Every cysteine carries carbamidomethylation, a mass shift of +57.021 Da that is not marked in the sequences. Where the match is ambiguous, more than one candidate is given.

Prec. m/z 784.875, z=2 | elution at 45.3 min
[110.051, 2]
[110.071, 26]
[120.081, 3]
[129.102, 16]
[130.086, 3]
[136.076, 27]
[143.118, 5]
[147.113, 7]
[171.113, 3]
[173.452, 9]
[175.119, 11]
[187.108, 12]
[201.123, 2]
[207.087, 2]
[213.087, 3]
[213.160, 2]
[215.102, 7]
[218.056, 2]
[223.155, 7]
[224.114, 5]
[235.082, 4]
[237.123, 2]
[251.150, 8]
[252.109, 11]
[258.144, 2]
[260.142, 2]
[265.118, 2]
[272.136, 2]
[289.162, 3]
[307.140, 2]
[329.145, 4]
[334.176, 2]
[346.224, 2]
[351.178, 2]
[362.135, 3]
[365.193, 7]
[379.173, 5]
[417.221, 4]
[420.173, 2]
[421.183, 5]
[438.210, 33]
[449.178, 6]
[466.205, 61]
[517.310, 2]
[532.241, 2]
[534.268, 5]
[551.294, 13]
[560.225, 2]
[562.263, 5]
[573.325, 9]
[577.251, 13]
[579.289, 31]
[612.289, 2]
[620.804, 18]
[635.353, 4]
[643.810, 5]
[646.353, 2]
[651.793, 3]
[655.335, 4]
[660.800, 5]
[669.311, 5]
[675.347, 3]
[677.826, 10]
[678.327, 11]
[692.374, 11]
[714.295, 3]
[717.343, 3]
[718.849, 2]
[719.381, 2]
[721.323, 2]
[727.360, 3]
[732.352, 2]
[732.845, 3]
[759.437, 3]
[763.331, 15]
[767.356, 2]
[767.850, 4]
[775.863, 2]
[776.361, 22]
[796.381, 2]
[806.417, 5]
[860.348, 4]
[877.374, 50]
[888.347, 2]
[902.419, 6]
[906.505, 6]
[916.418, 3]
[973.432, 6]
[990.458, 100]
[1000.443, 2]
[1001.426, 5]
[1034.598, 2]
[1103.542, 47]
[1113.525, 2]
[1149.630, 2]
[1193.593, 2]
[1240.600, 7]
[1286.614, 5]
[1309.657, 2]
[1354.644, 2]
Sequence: DVNHIINWCQNR (99%)
Theoretical neutral mass: 1567.7314 Da
Intensity explained: 73%
Bond coverage: 11 of 11
Source protein: Methyltransferase (SMUL_2891, A0AA86E3S2)
Organism: Sulfurospirillum multivorans
Precursor neutral mass: 1567.735 Da
Peaks accounted for:
110.071 → imm. H
175.119 → y1
187.108 → a2
215.102 → b2
223.155 → int HI-CO
224.114 → int NH-CO
251.150 → int HI
252.109 → int NH
272.136 → y2-NH3
289.162 → y2
329.145 → b3
351.178 → int VNH
365.193 → int NHI
417.221 → y3
438.210 → a4
449.178 → b4-NH3
466.205 → b4
551.294 → a5
560.225 → y4-NH3
562.263 → b5-NH3
577.251 → y4
579.289 → b5
612.289 → y9-NH3++
620.804 → y9++
669.311 → y10-NH3++
675.347 → b6-NH3
677.826 → y10++
678.327 → y10++ M+1
692.374 → b6
718.849 → y11-NH3++
727.360 → y11++
763.331 → y5
775.863 → prec-H2O++
776.361 → prec-NH3++
806.417 → b7
860.348 → y6-NH3
877.374 → y6
973.432 → y7-NH3
990.458 → y7
1103.542 → y8
1240.600 → y9
1354.644 → y10

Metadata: Species listed for the study: Sulfurospirillum multivorans and Sulfurospirillum cavolei NBRC 109482. Proteomics of Sulfurospirillum multivorans and Sulfurospirillum cavolei to study fermentative hydrogen production. Cells were grown on pyruvate alone (fermentation) or pyruvate with fumarate as electron acceptor (respiration), and their proteomes were compared to identify the hydrogenase and enzymes involved in fermentation. Digestion of the proteins employed trypsin. The mass spectrometer used was Orbitrap Fusion, with HCD as the fragmentation method.